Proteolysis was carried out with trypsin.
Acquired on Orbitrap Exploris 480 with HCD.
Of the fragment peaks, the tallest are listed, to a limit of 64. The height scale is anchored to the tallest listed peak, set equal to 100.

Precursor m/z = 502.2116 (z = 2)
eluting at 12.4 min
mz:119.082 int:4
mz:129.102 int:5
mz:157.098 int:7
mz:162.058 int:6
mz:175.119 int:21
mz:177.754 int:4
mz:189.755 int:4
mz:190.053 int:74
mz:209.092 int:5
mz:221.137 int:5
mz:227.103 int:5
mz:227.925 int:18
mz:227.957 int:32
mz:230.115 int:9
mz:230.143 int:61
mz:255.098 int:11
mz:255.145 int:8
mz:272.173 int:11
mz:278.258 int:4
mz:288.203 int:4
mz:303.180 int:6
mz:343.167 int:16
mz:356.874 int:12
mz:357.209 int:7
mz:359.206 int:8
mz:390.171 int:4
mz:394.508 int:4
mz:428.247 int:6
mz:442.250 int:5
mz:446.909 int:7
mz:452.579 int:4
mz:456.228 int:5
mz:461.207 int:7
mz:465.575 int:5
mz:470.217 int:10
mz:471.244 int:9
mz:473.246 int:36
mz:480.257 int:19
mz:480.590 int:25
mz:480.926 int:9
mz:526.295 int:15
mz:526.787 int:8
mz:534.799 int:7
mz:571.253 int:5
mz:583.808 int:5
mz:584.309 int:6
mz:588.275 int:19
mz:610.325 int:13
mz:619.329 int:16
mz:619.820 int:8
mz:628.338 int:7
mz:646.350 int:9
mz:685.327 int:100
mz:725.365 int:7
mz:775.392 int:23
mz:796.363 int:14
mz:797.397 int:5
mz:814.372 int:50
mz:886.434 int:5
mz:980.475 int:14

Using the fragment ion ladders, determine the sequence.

The precursor m/z of 502.2116 at charge 2+ translates to a neutral mass of 1002.409 Da.

y series, read from the C-terminus, starting from water plus a proton (19.018):
y1 175.119: +156.101 = R
y2 272.173: +97.054 = P
y3 359.206: +87.033 = S
y4 473.246: +114.040 = N
y5 588.275: +115.029 = D
y6 685.327: +97.052 = P
y7 814.372: +129.045 = E
Whole peptide (MH+) minus the last y ion: 189.04 = M(+15.99) with the terminal +42.01

The matching sequence is [+42.0106]-M[+15.9949]EPDNSPR, which has a calculated mass of 1002.408 Da.

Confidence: 99%
Peak assignments:
mz,ion
175.119,y1
272.173,y2
359.206,y3
473.246,y4
588.275,y5
685.327,y6
343.167,y6++
814.372,y7
190.053,b1
255.145,y2-NH3
571.253,y5-NH3
796.363,y7-H2O
255.098,b2-CH4SO
162.058,a1
209.092,internal-EP-H2O
227.103,internal-EP